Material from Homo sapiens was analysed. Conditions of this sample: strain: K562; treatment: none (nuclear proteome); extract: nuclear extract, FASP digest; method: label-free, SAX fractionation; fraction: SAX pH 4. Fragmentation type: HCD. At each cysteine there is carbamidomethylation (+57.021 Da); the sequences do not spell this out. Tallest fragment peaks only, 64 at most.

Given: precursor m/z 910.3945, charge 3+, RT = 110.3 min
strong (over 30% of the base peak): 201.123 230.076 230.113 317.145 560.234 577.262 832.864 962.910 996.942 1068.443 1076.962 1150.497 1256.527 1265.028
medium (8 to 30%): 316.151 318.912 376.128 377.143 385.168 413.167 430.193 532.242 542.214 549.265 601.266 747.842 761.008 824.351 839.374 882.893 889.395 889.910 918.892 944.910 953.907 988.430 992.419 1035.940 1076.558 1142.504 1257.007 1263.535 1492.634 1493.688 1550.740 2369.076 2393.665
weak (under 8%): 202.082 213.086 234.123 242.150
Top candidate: SLN(deam)NFCSQIGDDRPISYCHFSPN
Estimated confidence: fairly high
Mods: deamidation on N3; Formula: C116H169N33O40S2; Error: -1.1 ppm; Explained intensity: 71%; Cleavages seen: 10 of 22; Protein's organism: Homo sapiens
Annotated peaks:
201.123,b2
202.082,int. N(deam)N-CO
213.086,y2-NH3
230.076,int. N(deam)N
230.113,y2
242.150,int. QI
316.151,b3
317.145,y3
376.128,int. CSQ
377.143,int. N(deam)NF
413.167,b4-NH3
430.193,b4
549.265,a5
560.234,b5-NH3
577.262,b5
601.266,y5
824.351,y14-NH3++
832.864,y14++
889.395,y15++
944.910,y16-NH3++
988.430,y17-NH3++
996.942,y17++
1068.443,y18-NH3++
1076.962,y18++
1150.497,y19++
1256.527,y21-NH3++
1265.028,y21++